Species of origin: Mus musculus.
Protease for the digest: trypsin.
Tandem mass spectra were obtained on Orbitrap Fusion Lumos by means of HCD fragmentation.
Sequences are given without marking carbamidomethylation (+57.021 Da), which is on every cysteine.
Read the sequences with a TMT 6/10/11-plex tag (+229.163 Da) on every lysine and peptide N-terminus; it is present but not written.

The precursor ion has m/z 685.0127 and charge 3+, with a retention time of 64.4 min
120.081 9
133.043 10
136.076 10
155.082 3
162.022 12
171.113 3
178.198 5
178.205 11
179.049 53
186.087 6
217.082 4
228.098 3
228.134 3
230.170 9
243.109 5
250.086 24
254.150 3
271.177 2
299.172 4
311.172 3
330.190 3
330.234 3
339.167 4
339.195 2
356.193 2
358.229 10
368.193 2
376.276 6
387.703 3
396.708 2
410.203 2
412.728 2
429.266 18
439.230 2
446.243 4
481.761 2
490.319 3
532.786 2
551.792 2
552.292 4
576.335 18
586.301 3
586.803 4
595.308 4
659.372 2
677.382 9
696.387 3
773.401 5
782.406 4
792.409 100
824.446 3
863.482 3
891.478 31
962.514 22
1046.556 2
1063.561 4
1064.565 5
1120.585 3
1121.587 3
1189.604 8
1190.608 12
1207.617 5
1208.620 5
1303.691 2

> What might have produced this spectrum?
QAFTDVATGSLGQGLGAAC
Certainty: 99%
Other candidates: n/a

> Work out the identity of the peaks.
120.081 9 imm. F
133.043 10 imm. C(cam)
136.076 10 unknown
155.082 3 unknown
162.022 12 unknown
171.113 3 internal VA
178.198 5 unknown
178.205 11 unknown
179.049 53 y1
186.087 6 internal GQ
217.082 4 internal TD
228.098 3 unknown
228.134 3 internal GLG
230.170 9 tag ion
243.109 5 internal GQG
250.086 24 y2
254.150 3 unknown
271.177 2 unknown
299.172 4 internal LGQ
311.172 3 unknown
330.190 3 unknown
330.234 3 a1
339.167 4 unknown
339.195 2 unknown
356.193 2 internal LGQG
358.229 10 b1
368.193 2 unknown
376.276 6 unknown
387.703 3 unknown
396.708 2 unknown
410.203 2 unknown
412.728 2 unknown
429.266 18 b2
439.230 2 unknown
446.243 4 unknown
481.761 2 unknown
490.319 3 unknown
532.786 2 unknown
551.792 2 unknown
552.292 4 unknown
576.335 18 b3
586.301 3 unknown
586.803 4 unknown
595.308 4 unknown
659.372 2 b4-H2O
677.382 9 b4
696.387 3 unknown
773.401 5 unknown
782.406 4 unknown
792.409 100 b5
824.446 3 unknown
863.482 3 a6
891.478 31 b6
962.514 22 b7
1046.556 2 unknown
1063.561 4 b8
1064.565 5 unknown
1120.585 3 b9
1121.587 3 b9 iso1
1189.604 8 b10-H2O
1190.608 12 unknown
1207.617 5 b10
1208.620 5 b10 iso1
1303.691 2 unknown

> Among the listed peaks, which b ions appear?
b1, b2, b3, b4, b5, b6, b7, b8, b9 and b10.